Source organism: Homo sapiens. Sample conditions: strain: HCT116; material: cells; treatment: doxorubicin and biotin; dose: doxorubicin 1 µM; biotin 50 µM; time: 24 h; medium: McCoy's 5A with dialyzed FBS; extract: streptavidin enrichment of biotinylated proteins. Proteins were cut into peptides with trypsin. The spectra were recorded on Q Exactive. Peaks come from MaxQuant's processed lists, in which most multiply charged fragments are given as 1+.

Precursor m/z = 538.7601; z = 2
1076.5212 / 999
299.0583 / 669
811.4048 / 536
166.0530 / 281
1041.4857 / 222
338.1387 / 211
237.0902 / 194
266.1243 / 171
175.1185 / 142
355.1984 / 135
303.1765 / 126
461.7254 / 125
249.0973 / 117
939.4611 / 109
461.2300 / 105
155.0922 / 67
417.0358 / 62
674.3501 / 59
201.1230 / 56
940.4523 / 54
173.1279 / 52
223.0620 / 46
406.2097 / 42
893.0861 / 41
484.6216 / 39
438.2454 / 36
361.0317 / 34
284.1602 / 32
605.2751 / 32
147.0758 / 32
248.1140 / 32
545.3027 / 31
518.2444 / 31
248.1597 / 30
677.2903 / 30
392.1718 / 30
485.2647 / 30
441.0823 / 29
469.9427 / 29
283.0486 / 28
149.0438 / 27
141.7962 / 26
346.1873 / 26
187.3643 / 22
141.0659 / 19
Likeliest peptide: HQHELEQR
Confidence: 90%
Modifications: none
Bond coverage: 6 of 7
Protein: Coiled-coil domain-containing protein 186 (CCDC186, Q7Z3E2)
Order not fixed by the main ion series: L5-E6
Fragment assignments: 175.1185 y1, 303.1765 y2, 545.3027 y4, 674.3501 y5, 811.4048 y6, 406.2097 y6(2+), 939.4611 y7, 266.1243 b2, 461.2300 y7-18(2+), 461.7254 y7-17(2+), 248.1140 b2-18, 249.0973 b2-17, 1076.5212 p